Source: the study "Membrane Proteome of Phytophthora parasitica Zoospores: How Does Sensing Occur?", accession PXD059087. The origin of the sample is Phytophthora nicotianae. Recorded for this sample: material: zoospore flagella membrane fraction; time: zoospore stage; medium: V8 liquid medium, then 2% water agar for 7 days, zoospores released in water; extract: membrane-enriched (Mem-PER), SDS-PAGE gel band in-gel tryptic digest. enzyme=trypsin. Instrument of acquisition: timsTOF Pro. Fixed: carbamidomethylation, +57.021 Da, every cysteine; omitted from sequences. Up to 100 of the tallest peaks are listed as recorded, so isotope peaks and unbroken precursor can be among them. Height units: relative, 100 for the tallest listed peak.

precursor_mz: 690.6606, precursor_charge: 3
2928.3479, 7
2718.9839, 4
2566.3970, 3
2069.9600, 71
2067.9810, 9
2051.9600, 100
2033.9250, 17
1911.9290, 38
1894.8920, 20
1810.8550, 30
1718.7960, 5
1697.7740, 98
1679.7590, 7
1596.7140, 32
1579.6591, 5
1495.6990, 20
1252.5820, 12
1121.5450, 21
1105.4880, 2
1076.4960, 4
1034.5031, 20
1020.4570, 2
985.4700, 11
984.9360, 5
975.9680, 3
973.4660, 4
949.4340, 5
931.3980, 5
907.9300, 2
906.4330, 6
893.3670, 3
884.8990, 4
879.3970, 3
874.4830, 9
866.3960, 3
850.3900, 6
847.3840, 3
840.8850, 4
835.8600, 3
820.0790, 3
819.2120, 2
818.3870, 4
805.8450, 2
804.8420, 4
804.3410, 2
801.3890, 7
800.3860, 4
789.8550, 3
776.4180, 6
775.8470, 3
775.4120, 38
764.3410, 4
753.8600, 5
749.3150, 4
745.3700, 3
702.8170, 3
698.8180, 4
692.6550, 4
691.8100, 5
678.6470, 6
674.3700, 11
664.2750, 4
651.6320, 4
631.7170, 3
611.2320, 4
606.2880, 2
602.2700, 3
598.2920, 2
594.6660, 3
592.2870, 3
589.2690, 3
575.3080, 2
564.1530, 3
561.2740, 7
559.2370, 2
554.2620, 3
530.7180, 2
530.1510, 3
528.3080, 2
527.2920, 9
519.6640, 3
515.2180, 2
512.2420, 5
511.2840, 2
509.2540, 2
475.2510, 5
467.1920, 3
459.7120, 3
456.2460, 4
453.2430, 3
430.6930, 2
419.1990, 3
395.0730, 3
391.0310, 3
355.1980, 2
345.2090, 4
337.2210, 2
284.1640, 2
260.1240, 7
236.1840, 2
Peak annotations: 527.2920: y5, 674.3700: y6, 775.4120: y7, 874.4830: y8, 1034.5031: y9, 1121.5450: y10, 561.2740: y10++, 1252.5820: y11, 1495.6990: y13, 1596.7140: y14, 1697.7740: y15, 1810.8550: y16, 1911.9290: y17, 260.1240: b3, 575.3080: b6, 818.3870: b8, 949.4340: b9, 509.2540: y9-NH3++, 1579.6591: y14-NH3, 789.8550: y14-H2O++, 1679.7590: y15-H2O, 840.8850: y15-NH3++, 1894.8920: y17-NH3, 975.9680: y18-H2O++, 355.1980: b4-H2O, 456.2460: b5-H2O, 800.3860: b8-H2O, 2069.9600: parent, 776.4180: y7 isotope
ID: TGTLTTNEMSCVTFSHVGK
How sure: 99%
Mods: only the fixed ones; Share of listed intensity explained: 58%; Bonds covered: 12 of 18; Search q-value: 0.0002; Neutral mass: 2068.960 Da; Order not fixed by the main ion series: T1-G2, N7-E8, S15-K19